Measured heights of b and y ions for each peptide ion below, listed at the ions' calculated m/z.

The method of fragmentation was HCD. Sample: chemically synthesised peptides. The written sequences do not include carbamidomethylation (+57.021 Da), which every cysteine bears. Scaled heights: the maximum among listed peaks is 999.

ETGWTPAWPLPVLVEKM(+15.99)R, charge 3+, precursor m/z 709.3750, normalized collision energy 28
231.10 <40> b2
288.12 <50> b3
450.25 <20> y3
474.20 <50> b4
494.29 <130> y8²⁺
550.83 <10> y9²⁺
575.25 <90> b5
579.29 <20> y4
599.35 <210> y10²⁺
678.36 <20> y5
692.39 <220> y11²⁺
727.91 <60> y12²⁺
776.44 <999> y13²⁺
791.44 <40> y6
826.96 <340> y14²⁺
920.00 <10> y15²⁺
929.42 <20> b8
948.51 <60> y16²⁺
987.57 <190> y8
1100.65 <30> y9
1197.70 <320> y10

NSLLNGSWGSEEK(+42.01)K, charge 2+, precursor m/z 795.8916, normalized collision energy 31
147.11 <80> y1
202.08 <430> b2
315.17 <999> b3
317.22 <370> y2
428.25 <180> b4
446.26 <140> y3
575.30 <110> y4
662.34 <160> y5
719.36 <529> y6
905.44 <350> y7
992.47 <230> y8
1049.49 <509> y9
1145.52 <60> b11
1163.53 <519> y10
1276.62 <290> y11
1389.70 <20> y12

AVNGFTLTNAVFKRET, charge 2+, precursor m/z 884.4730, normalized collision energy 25
171.11 <80> b2
285.16 <60> b3
342.18 <140> b4
405.21 <240> y3
489.25 <70> b5
533.30 <160> y4
590.29 <80> b6
640.35 <150> y11²⁺
680.37 <340> y5
703.38 <80> b7
713.89 <90> y12²⁺
742.40 <250> y13²⁺
760.42 <130> b14²⁺
779.44 <90> y6
799.42 <999> y14²⁺
824.94 <360> b15²⁺
848.95 <90> y15²⁺
850.48 <100> y7
964.52 <270> y8
1065.57 <450> y9
1088.57 <70> b11
1178.65 <300> y10
1279.70 <539> y11

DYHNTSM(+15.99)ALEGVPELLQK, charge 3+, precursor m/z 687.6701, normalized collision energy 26
147.11 <30> y1
275.17 <30> y2
364.22 <260> y6²⁺
388.26 <30> y3
416.16 <10> b3
433.16 <50> b7²⁺
468.68 <270> b8²⁺
501.34 <30> y4
525.22 <120> b9²⁺
530.20 <10> b4
589.74 <100> b10²⁺
618.25 <180> b11²⁺
630.38 <20> y5
631.25 <20> b5
667.79 <30> b12²⁺
718.28 <30> b6
727.43 <999> y6
826.50 <50> y7
865.31 <80> b7
883.52 <290> y8
936.35 <430> b8
1012.57 <250> y9
1049.44 <100> b9
1125.65 <20> y10
1178.48 <50> b10
1196.69 <10> y11
1235.50 <200> b11
1334.57 <60> b12

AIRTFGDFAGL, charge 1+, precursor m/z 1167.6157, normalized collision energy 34
185.13 <60> b2
341.23 <150> b3
442.28 <30> b4
589.35 <30> b5
646.37 <30> b6
761.39 <999> b7
827.39 <10> y8
908.46 <30> b8
979.50 <20> b9
983.49 <30> y9

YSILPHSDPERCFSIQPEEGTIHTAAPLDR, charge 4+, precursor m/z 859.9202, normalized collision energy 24
364.19 <222> b3
440.74 <111> y8²⁺
477.27 <222> b4
743.40 <111> y7
753.88 <222> y14²⁺
842.08 <666> y22³⁺
880.46 <111> y8
913.44 <222> b8
987.47 <999> y26³⁺

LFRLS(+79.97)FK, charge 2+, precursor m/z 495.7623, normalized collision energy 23
147.11 <509> y1
261.16 <200> b2
294.18 <999> y2
365.69 <90> y5²⁺
417.26 <350> b3
439.22 <140> y6²⁺
461.18 <340> y3
530.34 <250> b4
574.26 <180> y4
697.34 <180> b5
730.36 <270> y5
877.43 <120> y6

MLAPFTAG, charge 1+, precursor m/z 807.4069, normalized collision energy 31
245.13 <719> b2
248.12 <250> y3
316.17 <300> b3
395.19 <110> y4
492.25 <999> y5
563.28 <190> y6
661.34 <80> b6

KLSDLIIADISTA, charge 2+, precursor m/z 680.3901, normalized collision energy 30
191.10 <619> y2
242.19 <30> b2
278.13 <230> y3
329.22 <30> b3
392.25 <120> b7²⁺
427.77 <80> b8²⁺
444.25 <100> b4
485.28 <100> b9²⁺
557.33 <170> b5
577.28 <40> y6
585.34 <70> b11²⁺
670.41 <639> b6
690.37 <30> y7
783.50 <460> b7
854.53 <260> b8
969.56 <999> b9
1082.65 <370> b10
1169.68 <160> b11

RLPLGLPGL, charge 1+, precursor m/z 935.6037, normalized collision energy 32
270.19 <697> b2
286.18 <999> y3
399.26 <174> y4
480.33 <337> b4
537.35 <558> b5
650.43 <883> b6
666.42 <685> y7
804.51 <186> b8

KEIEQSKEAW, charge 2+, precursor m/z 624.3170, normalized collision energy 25
205.10 <320> y1
258.14 <80> b2
276.13 <260> y2
371.23 <150> b3
405.18 <50> y3
422.23 <20> b7²⁺
486.75 <170> b8²⁺
500.27 <130> b4
522.27 <999> b9²⁺
533.27 <70> y4
620.30 <160> y5
628.33 <120> b5
715.36 <110> b6
748.36 <160> y6
843.46 <180> b7
877.41 <210> y7
972.50 <240> b8
990.49 <350> y8
1043.54 <290> b9
1119.53 <300> y9